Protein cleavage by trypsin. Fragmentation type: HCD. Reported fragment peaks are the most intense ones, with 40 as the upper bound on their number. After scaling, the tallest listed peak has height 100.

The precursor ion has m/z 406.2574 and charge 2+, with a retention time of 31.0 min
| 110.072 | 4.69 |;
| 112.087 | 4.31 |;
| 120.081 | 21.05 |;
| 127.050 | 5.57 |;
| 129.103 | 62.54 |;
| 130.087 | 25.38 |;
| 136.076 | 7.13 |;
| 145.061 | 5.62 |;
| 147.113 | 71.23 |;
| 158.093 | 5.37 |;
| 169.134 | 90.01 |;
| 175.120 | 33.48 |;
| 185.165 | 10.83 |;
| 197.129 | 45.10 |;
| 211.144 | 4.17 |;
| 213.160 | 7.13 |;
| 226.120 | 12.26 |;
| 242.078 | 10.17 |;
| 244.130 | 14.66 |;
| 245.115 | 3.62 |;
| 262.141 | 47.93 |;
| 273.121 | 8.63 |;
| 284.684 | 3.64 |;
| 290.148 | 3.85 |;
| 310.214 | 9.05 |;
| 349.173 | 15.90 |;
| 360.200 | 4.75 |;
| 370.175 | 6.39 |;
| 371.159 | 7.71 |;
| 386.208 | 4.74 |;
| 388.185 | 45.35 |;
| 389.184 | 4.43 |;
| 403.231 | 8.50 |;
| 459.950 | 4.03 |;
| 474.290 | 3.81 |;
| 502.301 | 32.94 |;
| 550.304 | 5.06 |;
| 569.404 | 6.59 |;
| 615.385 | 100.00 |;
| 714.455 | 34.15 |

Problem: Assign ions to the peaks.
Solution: 112.087 imm R-NH3, 158.093 y1-NH3, 169.134 a2, 175.120 y1, 185.165 VI-CO internal, 197.129 b2, 213.160 VI internal, 273.121 y2-NH3, 290.148 y2, 310.214 b3, 386.208 y3-NH3, 403.231 y3, 502.301 y4, 615.385 y5, 714.455 y6

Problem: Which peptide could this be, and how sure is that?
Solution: PVIVIDR
ID confidence: firm, 99%

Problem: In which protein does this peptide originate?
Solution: Mitochondrial escape protein 2 (YME2, P32843), residues 517 to 523.